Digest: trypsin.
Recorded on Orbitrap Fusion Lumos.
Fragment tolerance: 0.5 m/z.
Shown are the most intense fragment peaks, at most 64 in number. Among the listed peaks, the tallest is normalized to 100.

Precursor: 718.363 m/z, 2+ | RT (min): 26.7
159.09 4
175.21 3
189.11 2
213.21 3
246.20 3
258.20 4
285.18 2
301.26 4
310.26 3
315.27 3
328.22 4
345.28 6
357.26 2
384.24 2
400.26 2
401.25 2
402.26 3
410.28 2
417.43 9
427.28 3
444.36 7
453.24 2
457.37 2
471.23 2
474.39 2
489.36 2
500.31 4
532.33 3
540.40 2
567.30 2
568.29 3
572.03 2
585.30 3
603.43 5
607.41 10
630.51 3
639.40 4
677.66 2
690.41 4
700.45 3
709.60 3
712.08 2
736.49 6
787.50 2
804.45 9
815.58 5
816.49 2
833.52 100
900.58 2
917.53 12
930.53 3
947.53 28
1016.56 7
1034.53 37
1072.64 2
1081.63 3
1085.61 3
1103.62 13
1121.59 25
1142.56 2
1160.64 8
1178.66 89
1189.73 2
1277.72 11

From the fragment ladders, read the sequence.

The precursor sits at m/z 718.363 with charge 2+, so the neutral mass is 1434.711 Da.

y ladder as read from the C-terminus, with water plus a proton (19.018) as the base:
y1 175.21: +156.19 = R
y2 246.20: +70.99 = A
y3 345.28: +99.08 = V
y4 444.36: +99.08 = V
y5 607.41: +163.05 = Y
y6 736.49: +129.08 = E
y7 833.52: +97.03 = P
y8 947.53: +114.01 = N
y9 1034.53: +87.00 = S
y10 1121.59: +87.06 = S
y11 1178.66: +57.07 = G
y12 1277.72: +99.06 = V
Subtract the last y ion from the whole peptide (MH+): 158.00 = a gap, perhaps A + S, or G + T

Take a proton (1.007) as the start and read the b series from the N-terminus:
b2 159.09: +158.08 = a gap, perhaps A + S, or G + T
b3 258.20: +99.11 = V
b4 315.27: +57.07 = G
b5 402.26: +86.99 = S
b6 489.36: +87.10 = S
b7 603.43: +114.07 = N
b8 700.45: +97.02 = P

That gives <gap 158.08>VGSSNPEYVVAR; these steps do not settle the rest.

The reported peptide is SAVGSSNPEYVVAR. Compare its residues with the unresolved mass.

The gap of 158.08 is SA, calculated 158.069.
The whole peptide comes to 1434.710 Da, against 1434.711 measured.

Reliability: confident, 99%
Assigned peaks: 175.21 is y1 | 246.20 is y2 | 345.28 is y3 | 444.36 is y4 | 607.41 is y5 | 736.49 is y6 | 833.52 is y7 | 417.43 is y7 2+ | 947.53 is y8 | 474.39 is y8 2+ | 1034.53 is y9 | 1121.59 is y10 | 1178.66 is y11 | 1277.72 is y12 | 639.40 is y12 2+ | 159.09 is b2 | 258.20 is b3 | 315.27 is b4 | 402.26 is b5 | 489.36 is b6 | 603.43 is b7 | 700.45 is b8 | 328.22 is y3-NH3 | 427.28 is y4-NH3 | 815.58 is y7-H2O | 930.53 is y8-NH3 | 1016.56 is y9-H2O | 1103.62 is y10-H2O | 1160.64 is y11-H2O | 384.24 is b5-H2O | 471.23 is b6-H2O | 585.30 is b7-H2O | 709.60 is prec-H2O 2+